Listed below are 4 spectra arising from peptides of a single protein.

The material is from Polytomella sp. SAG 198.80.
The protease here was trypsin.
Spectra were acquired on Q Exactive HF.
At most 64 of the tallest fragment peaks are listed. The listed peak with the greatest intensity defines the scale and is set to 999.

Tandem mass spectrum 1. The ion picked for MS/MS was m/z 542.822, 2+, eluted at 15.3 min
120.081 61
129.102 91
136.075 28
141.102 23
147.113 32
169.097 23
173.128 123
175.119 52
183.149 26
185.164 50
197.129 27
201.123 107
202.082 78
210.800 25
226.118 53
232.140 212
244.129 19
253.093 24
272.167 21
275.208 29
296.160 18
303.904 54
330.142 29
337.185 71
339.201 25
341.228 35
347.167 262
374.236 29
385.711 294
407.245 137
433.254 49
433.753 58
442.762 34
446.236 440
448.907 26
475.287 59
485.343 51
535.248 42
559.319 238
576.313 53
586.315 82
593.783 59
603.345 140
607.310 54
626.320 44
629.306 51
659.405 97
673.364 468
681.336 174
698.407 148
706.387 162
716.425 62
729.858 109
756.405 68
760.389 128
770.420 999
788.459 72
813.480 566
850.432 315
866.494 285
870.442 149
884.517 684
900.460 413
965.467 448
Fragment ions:
147.113,y1 +K
475.287,y4 +SQL
603.345,y5 +Q
716.425,y6 +I
813.480,y7 +P
407.245,y7++
884.517,y8 +A
442.762,y8++
201.123,b2 +TV
129.102,y1-H2O
586.315,y5-NH3
433.753,y8-H2O++
173.128,a2
339.201,int PIQ
Call: TVAPIQSQLK
Match confidence: confident

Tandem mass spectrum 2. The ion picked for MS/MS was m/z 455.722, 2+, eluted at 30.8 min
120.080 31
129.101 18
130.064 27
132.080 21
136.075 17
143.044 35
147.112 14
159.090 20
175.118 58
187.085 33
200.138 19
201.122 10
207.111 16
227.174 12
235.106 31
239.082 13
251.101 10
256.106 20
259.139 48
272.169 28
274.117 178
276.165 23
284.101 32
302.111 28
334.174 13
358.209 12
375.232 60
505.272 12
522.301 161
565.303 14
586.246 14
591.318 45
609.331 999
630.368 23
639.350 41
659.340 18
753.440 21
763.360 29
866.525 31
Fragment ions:
175.118,y1 +R
276.165,y2 +T
375.232,y3 +V
522.301,y4 +F
609.331,y5 +S
302.111,b2 +DW
259.139,y2-NH3
358.209,y3-NH3
505.272,y4-NH3
591.318,y5-H2O
284.101,b2-H2O
274.117,a2
201.122,int VT
207.111,int SF-CO
235.106,int SF
334.174,int SFV
120.080,imm F
159.090,imm W
Call: DWSFVTR
Match confidence: confident

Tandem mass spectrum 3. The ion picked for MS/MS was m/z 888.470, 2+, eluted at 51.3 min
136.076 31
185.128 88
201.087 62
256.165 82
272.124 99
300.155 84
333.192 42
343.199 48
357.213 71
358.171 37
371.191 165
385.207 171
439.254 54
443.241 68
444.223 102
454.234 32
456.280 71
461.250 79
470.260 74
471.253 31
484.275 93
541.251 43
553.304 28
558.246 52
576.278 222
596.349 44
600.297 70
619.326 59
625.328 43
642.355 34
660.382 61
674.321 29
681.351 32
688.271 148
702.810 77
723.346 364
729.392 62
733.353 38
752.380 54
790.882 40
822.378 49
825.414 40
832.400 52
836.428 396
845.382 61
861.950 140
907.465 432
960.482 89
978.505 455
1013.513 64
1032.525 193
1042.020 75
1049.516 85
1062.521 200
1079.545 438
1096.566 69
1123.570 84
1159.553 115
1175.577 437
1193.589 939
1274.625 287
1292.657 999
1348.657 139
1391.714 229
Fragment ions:
333.192,y2 +WK
461.250,y3 +Q
576.278,y4 +D
723.346,y5 +F
836.428,y6 +L
907.465,y7 +A
978.505,y8 +A
1079.545,y9 +T
1193.589,y10 +N
1292.657,y11 +V
1391.714,y12 +V
185.128,b2 +IA
256.165,b3 +A
385.207,b4 +E
484.275,b5 +V
443.241,y3-H2O
444.223,y3-NH3
960.482,y8-H2O
1062.521,y9-NH3
1175.577,y10-H2O
752.380,y13-NH3++
357.213,a4
456.280,a5
201.087,int AE
272.124,int AAE
300.155,int AEV
358.171,int NTAA
371.191,int AAEV
Call: IAAEVVNTAALFDQWK
Match confidence: confident

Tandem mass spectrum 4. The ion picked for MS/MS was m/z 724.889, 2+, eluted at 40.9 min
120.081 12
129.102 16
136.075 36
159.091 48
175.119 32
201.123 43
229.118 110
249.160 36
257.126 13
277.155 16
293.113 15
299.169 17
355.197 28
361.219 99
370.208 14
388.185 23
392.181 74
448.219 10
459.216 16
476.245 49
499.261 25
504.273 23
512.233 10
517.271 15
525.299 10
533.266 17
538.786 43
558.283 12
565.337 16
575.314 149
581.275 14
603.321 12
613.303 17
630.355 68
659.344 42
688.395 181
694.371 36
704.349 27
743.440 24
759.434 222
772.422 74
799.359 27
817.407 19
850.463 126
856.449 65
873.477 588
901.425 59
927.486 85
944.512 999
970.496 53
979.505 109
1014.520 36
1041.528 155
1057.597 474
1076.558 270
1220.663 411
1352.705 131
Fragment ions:
175.119,y1 +R
361.219,y3 +SV
476.245,y4 +D
575.314,y5 +V
688.395,y6 +I
759.434,y7 +A
873.477,y8 +N
944.512,y9 +A
1057.597,y10 +L
1220.663,y11 +Y
229.118,b2 +VE
392.181,b3 +Y
459.216,y4-NH3
927.486,y9-NH3
856.449,b8-H2O
201.123,a2
249.160,int YL-CO
257.126,int ANA
277.155,int YL
293.113,int EY
299.169,int LAN
370.208,int LANA
136.075,imm Y
Call: VEYLANAIVDSVR
Match confidence: confident

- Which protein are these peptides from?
  Aspartate aminotransferase (PPAR00522_LOCUS18601, A0A7S0YPE3, Polytomella parva).

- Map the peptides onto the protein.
  TVAPIQSQLK (315-324), IAAEVVNTAALFDQWK (341-356), DWSFVTR (385-391), VEYLANAIVDSVR (433-445).

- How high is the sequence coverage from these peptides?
  10% coverage, from 46 of 450 residues.